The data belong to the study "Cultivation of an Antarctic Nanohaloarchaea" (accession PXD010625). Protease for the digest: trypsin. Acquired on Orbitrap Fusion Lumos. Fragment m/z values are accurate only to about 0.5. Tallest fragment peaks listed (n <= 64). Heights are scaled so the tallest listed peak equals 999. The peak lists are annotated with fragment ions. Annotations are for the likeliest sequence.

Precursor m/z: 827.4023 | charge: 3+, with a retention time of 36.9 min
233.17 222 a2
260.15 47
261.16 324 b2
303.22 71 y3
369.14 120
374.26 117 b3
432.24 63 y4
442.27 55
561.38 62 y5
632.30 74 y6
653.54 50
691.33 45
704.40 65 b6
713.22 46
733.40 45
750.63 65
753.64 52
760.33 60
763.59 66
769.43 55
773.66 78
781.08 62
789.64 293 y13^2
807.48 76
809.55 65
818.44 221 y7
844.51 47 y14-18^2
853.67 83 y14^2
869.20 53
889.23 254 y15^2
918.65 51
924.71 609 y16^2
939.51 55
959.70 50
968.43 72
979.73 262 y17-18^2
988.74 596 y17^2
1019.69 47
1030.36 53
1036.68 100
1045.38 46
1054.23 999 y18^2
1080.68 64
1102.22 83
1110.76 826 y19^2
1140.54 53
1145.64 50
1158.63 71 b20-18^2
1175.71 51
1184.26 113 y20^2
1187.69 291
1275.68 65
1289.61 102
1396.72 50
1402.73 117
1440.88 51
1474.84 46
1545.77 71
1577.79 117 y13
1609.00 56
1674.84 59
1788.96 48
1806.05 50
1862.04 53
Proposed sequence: LFIMQAAQPERDFDWAEEGVK (confidence 99%)
Elemental formula: C112H166N28O34S
Cleavages seen: 13 of 20
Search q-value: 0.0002
Precursor neutral mass: 2479.185 Da
Residues the ladder does not order: P9-D14, G19-K21